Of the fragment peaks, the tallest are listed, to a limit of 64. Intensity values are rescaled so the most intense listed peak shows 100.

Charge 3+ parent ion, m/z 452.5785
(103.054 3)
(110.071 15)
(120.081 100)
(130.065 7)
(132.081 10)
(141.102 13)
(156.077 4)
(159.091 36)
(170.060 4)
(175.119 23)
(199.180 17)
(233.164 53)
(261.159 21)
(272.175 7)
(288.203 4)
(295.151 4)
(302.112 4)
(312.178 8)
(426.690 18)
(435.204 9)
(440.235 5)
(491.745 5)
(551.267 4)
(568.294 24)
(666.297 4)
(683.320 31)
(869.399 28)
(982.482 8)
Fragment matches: immonium H (110.071); immonium F (120.081); immonium W (159.091); y1 (175.119); a2 (233.164); b2 (261.159); y2-NH3 (295.151); internal WD (302.112); y2 (312.178); y6-NH3²⁺ (426.690); y6²⁺ (435.204); y3 (440.235); y7²⁺ (491.745); y4-NH3 (551.267); y4 (568.294); y5-NH3 (666.297); y5 (683.320); y6 (869.399); y7 (982.482)
ID: LFLLWDQQHR
Assignment confidence: very strong, 99%
Alternatives: none in contention
Modifications: none | Elemental formula: C64H94N18O15 | Error: -0.7 ppm | Bond coverage: 8 of 9 | Protein match: Plasma protease C1 inhibitor (Serping1, P97290) | Position in protein: 482-491

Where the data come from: Species: Mus musculus. The study used heparin affinity proteomics to identify heparin-binding proteins in pancreas and plasma of normal mice and mice with caerulein-induced acute pancreatitis. This dataset covers the heparin-bound fraction of plasma from normal mice and mice with acute pancreatitis. Experimental condition: strain: CD1; material: plasma; extract: heparin-bound fraction; health: normal pancreas. Proteolysis: trypsin. What were the spectra measured on? Q Exactive.